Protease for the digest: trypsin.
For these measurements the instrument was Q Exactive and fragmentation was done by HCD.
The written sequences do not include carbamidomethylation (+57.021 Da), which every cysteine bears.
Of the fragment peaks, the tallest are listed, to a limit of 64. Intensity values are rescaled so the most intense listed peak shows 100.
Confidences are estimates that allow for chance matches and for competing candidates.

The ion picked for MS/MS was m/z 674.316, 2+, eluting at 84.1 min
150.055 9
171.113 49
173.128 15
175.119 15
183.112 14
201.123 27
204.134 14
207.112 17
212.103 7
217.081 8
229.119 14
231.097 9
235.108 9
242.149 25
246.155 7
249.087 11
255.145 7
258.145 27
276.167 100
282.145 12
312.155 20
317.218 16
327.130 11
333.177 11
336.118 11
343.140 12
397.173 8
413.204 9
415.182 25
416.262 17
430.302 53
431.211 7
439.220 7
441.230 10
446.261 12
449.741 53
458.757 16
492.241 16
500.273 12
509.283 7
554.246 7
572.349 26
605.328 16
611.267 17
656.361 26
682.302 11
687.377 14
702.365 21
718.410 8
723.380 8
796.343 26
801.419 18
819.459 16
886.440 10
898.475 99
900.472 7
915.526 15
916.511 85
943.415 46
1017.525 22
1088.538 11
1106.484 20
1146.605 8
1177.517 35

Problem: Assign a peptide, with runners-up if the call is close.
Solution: AVAYFNAGDYEK
Conf.: firm
Competing matches: none in contention

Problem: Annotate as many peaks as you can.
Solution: 171.11 [b2]; 943.42 [y8]; 1177.52 [y10]; 258.15 [y2-H2O]; 796.34 [y7]; 242.15 [b3]; 1106.48 [y9]; 611.27 [y5]; 682.30 [y6]; 336.12 [GDY internal]; 439.22 [y3]; 554.25 [y4]